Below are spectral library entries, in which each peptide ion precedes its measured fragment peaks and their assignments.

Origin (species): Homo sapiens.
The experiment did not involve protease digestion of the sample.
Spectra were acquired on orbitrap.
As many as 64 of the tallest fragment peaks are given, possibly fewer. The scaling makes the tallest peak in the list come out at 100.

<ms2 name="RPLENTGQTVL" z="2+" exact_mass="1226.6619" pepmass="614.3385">
<masses>110.071 115.087 120.081 126.055 129.102 132.102 136.076 157.097 157.108 159.092 165.055 173.128 182.081 183.149 186.087 195.076 195.113 201.123 211.144 212.103 231.171 233.165 254.161 269.125 311.146 333.155 367.245 369.176 384.212 431.261 477.241 496.288 501.297 517.178 582.834 610.331 683.383 693.369 711.378 725.350 740.407 750.392 768.400 785.425 818.473 822.446 829.349 868.463 896.458 919.464 919.497 925.484 952.481 953.474 961.486 962.466 969.511 979.496 997.506 1015.416 1016.543 1038.561 1044.568 1068.580</masses>
<heights>25.3 4.6 31.2 5.4 32.1 9.0 33.6 16.7 6.5 10.9 4.8 21.2 9.1 10.1 5.9 9.8 5.8 10.8 7.2 8.7 8.2 6.6 8.9 6.3 5.2 10.6 5.9 10.7 7.3 5.7 4.7 11.8 5.6 6.7 6.0 23.5 9.1 18.3 31.0 6.1 5.9 11.7 63.0 6.3 5.2 8.2 5.6 25.3 43.1 5.3 5.6 8.1 11.1 35.9 7.4 11.7 50.5 100.0 46.1 6.1 6.4 6.1 19.3 11.6</heights>
<annotation>"" "" "" "" "" "y(1)" "" "" "" "" "" "" "" "" "" "" "" "" "" "" "y(2)" "" "b(2)" "" "" "" "b(3)" "" "" "" "" "b(4)" "" "" "" "b(5)" "a(6)" "b(6)-18" "b(6)" "" "a(7)" "b(7)-18" "b(7)" "" "" "" "" "a(8)" "b(8)" "" "" "" "" "" "" "" "a(9)" "b(9)-18" "b(9)" "" "" "" "" ""</annotation>
</ms2>
Confidence: very strong